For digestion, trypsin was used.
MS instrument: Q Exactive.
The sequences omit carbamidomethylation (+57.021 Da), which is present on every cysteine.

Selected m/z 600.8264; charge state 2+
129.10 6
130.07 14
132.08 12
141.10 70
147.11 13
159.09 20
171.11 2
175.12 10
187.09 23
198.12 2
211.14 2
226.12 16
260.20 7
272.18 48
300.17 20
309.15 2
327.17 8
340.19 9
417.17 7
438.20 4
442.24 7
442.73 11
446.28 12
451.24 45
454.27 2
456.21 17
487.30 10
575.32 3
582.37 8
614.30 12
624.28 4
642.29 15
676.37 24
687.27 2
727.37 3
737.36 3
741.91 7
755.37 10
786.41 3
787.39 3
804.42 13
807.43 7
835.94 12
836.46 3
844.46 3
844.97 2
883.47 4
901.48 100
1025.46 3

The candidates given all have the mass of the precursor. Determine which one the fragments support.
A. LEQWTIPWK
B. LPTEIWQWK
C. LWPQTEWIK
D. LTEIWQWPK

Option: C; peptide: LWPQTEWIK. b and y ions with a match: 1 for A, 2 for B, 10 for C and 1 for D.

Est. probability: 99%
Fragment annotation:
ion	m/z
y7	901.48
a2	272.18
y7²⁺	451.24
y5	676.37
immonium W	159.09
b2	300.17
internal PQTE	456.21
internal PQ	226.12
internal PQTEW	642.29
y1	147.11
y6	804.42
y3	446.28
y7-NH3²⁺	442.73
b6	755.37
internal PQT	327.17
internal TEW	417.17
y2	260.20
y7-H2O²⁺	442.24
y1-H2O	129.10
y7-H2O	883.47
y6-H2O	786.41
y6-NH3	787.39
a6	727.37
b6-H2O	737.36
y4	575.32
internal PQ-CO	198.12
internal PQT-H2O	309.15